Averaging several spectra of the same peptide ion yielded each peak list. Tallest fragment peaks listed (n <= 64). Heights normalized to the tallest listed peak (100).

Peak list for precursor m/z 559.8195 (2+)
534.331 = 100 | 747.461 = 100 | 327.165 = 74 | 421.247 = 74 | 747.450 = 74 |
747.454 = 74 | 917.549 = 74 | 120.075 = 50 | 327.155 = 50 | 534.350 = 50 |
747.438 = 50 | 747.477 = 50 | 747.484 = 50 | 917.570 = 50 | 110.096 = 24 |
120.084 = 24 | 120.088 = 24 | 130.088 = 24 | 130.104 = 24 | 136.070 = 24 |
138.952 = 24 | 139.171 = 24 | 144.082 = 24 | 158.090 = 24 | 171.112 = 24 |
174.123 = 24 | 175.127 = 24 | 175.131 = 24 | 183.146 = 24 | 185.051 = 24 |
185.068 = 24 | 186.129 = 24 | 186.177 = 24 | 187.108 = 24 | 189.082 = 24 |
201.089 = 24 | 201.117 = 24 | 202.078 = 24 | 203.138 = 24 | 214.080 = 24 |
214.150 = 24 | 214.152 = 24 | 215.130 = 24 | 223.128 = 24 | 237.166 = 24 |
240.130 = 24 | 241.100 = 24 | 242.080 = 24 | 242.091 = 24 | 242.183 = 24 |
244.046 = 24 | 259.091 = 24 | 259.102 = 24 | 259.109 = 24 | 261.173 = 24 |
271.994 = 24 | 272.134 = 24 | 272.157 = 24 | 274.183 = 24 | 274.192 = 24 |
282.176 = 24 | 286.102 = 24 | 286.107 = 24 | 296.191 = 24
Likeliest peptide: SNGLNVLFVR (very high, 99%)
Modifications: none
Elemental formula: C50H83N15O14
Calculated mass: 1117.6244 Da
Bonds covered: 6 of 9
Annotation: 158.090 [y1-NH3+] | 185.051 [b2-NH3+] | 202.078 [b2+] | 242.080 [b3-NH3+] | 259.102 [b3+] | 274.183 [y2+] | 421.247 [y3+] | 534.331 [y4+] | 747.450 [y6+] | 917.549 [y8+]

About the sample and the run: Sample origin: Zea mays. These are CID spectra.